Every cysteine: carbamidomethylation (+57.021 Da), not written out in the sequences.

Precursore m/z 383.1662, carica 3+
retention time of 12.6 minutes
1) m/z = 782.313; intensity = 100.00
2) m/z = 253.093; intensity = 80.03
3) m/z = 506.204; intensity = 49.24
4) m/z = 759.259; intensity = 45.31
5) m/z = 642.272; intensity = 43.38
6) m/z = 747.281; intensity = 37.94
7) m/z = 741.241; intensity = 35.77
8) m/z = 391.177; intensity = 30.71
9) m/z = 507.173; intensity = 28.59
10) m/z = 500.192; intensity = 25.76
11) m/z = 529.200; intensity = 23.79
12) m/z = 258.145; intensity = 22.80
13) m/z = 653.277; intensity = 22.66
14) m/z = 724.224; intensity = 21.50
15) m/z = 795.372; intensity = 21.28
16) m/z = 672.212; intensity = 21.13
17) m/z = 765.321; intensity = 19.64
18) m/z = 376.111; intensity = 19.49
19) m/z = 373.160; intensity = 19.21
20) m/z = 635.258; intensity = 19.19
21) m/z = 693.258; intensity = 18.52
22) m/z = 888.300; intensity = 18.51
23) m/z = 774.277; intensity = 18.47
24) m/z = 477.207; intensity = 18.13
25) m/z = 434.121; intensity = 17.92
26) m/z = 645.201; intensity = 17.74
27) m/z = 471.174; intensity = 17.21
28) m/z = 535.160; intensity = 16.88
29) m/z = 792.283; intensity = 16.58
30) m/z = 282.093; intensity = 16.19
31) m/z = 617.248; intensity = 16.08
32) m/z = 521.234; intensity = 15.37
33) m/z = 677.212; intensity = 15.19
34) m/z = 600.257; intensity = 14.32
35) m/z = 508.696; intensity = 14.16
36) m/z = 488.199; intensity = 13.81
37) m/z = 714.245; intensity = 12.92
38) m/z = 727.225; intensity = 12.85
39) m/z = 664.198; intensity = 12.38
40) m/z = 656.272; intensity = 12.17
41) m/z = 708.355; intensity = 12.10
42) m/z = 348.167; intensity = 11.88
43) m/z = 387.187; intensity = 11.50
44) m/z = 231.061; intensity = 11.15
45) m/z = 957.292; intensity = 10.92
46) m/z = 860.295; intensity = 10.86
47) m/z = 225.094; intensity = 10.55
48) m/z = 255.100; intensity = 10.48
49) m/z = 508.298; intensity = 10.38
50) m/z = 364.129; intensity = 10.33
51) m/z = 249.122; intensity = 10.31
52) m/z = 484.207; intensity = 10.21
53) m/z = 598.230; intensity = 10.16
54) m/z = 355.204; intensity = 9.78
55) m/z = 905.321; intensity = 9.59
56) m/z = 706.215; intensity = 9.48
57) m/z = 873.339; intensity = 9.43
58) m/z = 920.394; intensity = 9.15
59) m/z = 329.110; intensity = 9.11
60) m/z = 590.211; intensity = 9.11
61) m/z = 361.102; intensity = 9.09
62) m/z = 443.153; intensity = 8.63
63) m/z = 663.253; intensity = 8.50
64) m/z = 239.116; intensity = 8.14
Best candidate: IDHEFDDEK
Est. probability: 95%
Competing matches: none in contention
PTMs: none; Formula: C49H70N12O20; Mass error: -5.4 ppm; Explained intensity: 29%; Bonds covered: 4 of 8; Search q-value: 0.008
Assigned peaks:
| m/z | ion |
|---|---|
| 782.31 | y6 |
| 506.20 | y4 |
| 391.18 | y3 |
| 507.17 | int. EFDD |
| 529.20 | int. DHEF |
| 258.15 | y2-18 |
| 653.28 | y5 |
| 635.26 | y5-18 |
| 477.21 | b4-18 |
| 508.70 | y8-18^2 |
| 488.20 | y4-18 |
| 348.17 | b3-18 |

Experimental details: Protease: trypsin. Source instrument: timsTOF Pro.